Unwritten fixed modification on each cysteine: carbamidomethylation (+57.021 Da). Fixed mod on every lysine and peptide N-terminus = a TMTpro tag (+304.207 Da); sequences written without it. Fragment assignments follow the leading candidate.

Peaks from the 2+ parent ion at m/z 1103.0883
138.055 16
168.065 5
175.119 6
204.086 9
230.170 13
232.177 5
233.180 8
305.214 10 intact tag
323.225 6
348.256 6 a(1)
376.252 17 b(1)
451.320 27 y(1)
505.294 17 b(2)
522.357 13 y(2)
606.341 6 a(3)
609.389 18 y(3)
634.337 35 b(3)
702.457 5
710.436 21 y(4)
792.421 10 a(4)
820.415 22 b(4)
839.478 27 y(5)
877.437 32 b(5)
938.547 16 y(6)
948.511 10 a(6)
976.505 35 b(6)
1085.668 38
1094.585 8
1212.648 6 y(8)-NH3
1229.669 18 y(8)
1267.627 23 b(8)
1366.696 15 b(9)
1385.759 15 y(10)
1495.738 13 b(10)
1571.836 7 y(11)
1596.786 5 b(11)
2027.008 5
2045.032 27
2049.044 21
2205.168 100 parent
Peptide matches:
* AEEWGVQYVETSAK [0.99]
Matched intensity: 75% | Bonds covered: 12 of 13 | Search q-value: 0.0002 | Taxon: Rattus norvegicus | Precursor neutral mass: 2204.162 Da

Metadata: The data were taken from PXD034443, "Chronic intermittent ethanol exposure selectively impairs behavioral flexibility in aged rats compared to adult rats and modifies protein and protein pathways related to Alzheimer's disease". The sample comes from Rattus norvegicus. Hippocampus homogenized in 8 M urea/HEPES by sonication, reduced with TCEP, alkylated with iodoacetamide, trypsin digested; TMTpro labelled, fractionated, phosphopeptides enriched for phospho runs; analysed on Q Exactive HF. Experimental condition: material: hippocampus; time: aged (70 weeks old at start); tmt mix: ethanol gavage and water gavage rats; fraction: 20. Proteolysis was carried out with trypsin. MS/MS acquired on Q Exactive HF.